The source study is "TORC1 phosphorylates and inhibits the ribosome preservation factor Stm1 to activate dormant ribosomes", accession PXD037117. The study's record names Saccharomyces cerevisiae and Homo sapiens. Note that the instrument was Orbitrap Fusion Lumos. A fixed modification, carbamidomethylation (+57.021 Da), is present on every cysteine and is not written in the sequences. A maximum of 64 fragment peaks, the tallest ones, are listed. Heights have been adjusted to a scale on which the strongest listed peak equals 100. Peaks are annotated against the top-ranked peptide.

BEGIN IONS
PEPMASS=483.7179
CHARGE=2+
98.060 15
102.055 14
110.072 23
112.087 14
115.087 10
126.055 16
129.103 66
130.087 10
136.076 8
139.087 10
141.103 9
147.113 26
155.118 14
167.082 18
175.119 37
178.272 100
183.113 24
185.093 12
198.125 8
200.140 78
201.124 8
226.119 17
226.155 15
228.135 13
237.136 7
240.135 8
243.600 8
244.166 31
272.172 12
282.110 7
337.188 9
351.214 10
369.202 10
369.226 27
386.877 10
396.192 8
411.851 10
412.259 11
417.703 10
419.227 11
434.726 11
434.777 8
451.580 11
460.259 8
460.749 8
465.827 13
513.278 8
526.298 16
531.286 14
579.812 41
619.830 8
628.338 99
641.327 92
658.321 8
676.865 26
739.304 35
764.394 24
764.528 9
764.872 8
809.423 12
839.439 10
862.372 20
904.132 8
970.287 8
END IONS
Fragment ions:
- 129.103: y1-H2O+
- 130.087: y1-NH3+
- 147.113: y1+
- 200.140: a2+
- 226.155: y2-H2O+
- 228.135: b2+
- 244.166: y2+
- 412.259: y4-H3PO4+
- 417.703: y7-H2O++
- 434.726: precursor-H3PO4++
- 526.298: y5-H3PO4+
- 641.327: y6-H3PO4+
- 739.304: y6+
Call: NLDNVS[Phospho]PK (high, 99%)
Mods: phosphorylation on S6
Molecular formula: C37H64N11O17P
Calculated mass: 965.4219 Da
Matched intensity: 33%
Neutral mass: 965.421 Da